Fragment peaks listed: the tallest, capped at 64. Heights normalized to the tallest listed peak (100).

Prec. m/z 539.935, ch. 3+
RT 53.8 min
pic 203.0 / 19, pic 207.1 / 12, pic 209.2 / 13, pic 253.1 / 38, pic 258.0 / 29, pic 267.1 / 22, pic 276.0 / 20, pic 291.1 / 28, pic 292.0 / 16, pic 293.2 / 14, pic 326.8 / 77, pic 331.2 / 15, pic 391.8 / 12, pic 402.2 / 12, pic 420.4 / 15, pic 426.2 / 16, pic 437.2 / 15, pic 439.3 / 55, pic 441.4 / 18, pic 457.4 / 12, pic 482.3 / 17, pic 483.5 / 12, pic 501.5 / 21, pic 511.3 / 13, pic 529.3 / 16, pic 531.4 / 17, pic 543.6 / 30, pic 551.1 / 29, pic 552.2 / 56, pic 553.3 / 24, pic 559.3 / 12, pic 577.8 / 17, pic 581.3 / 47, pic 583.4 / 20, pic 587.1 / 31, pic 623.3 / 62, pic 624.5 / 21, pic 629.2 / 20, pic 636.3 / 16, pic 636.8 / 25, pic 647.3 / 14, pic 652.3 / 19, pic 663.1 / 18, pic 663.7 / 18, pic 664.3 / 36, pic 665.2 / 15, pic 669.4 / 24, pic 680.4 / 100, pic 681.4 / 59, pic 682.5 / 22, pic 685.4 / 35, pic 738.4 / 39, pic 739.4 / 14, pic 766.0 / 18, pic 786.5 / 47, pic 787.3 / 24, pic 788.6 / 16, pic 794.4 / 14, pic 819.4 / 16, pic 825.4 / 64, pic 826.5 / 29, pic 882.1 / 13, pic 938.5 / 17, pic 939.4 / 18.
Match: AWDHAVISDALYEK [0.99]
Modifications: none; Molecular formula: C74H108N18O23; Theoretical neutral mass: 1616.7835 Da; Bond coverage: 6 of 13; Observed mass: 1616.783 Da; Order not fixed by the main ion series: A1-A5, D9-A10, Y12-K14
Peak annotations:
b6: 680.4
y7: 825.4
y5 or y11(2+): 623.3
y4: 552.2
y3: 439.3
b5: 581.3
y6: 738.4
y7 isotope: 826.5
b5(2+): 291.1
y4 isotope: 553.3
y8: 938.5
y6 isotope: 739.4

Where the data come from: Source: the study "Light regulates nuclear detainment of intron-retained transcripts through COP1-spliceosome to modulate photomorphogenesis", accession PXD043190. Species: Arabidopsis thaliana. Experimental condition: genotype: DCS5 overexpression (YFP tag); treatment: immunoprecipitation bait DCS5 (YFP tag). Peptides were generated by digestion with trypsin. Peptides were fragmented with HCD and the spectra were recorded on Orbitrap Fusion. Fragments were measured at unit resolution, so match them within 0.5 m/z.